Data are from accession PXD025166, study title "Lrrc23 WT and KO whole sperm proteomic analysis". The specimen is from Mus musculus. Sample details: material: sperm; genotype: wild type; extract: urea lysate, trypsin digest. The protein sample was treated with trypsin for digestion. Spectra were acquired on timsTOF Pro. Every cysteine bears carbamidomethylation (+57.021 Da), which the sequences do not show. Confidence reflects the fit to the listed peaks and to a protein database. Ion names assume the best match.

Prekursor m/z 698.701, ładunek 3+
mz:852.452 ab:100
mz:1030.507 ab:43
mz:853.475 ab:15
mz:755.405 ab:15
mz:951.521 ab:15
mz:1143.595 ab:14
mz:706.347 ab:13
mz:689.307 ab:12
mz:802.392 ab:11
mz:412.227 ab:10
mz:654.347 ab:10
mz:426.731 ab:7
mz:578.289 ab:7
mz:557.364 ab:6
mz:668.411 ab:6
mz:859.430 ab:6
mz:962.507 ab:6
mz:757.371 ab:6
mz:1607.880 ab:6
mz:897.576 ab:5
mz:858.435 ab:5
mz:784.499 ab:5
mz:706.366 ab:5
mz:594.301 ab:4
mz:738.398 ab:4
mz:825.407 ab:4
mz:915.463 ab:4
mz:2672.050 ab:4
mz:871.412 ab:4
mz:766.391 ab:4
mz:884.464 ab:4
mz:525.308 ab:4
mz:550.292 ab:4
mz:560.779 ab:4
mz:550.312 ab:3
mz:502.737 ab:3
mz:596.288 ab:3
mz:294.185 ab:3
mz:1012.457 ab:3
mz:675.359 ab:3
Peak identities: y3 +HQK 412.227 | y4 +I 525.308 | y5 +E 654.347 | y6 +T 755.405 | y7 +P 852.452 | y7^2 426.731 | y8 +V 951.521 | b7 689.307 | b8 +I 802.392 | b9 +L 915.463 | b10 +D 1030.507 | b11 +I 1143.595 | int(PTEIH) 578.289 | int(PTEIHQ) 706.347
Peptide: ATTGDKDILDIVPTEIHQK, confident, 98%
Modified residues: none
Elemental formula: C91H152N24O32
Share of listed intensity explained: 68%
Cleavages seen: 10 of 18
Precursor neutral mass: 2093.081 Da
Peptide ends: one end was not made by the enzyme